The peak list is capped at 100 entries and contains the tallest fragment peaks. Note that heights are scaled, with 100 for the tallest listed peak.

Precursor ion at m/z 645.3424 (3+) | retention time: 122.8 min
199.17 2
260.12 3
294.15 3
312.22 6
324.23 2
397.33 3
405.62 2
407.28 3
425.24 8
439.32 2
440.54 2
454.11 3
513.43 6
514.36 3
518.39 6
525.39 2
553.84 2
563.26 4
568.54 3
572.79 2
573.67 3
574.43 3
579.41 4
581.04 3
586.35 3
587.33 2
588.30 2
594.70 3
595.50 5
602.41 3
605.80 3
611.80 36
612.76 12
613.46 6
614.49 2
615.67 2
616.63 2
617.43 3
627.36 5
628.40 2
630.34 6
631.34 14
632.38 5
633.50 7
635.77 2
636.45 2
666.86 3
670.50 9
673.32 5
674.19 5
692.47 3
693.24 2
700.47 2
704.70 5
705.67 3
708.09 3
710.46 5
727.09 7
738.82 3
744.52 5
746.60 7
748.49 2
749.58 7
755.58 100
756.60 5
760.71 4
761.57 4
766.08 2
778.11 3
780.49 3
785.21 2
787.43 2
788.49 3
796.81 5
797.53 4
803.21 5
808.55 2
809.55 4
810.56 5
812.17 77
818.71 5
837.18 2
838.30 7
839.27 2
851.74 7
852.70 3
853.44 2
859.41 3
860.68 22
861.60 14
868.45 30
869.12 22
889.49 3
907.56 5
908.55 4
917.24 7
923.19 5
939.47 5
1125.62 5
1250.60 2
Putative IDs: unknown

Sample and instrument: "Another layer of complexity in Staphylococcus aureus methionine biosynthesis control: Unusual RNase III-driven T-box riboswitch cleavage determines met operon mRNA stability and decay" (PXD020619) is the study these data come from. The sample is from Staphylococcus aureus subsp. aureus str. Newman. Protease for the digest: trypsin. Tandem mass spectra were obtained by CID. Expect fragment mass errors of up to 0.5 m/z.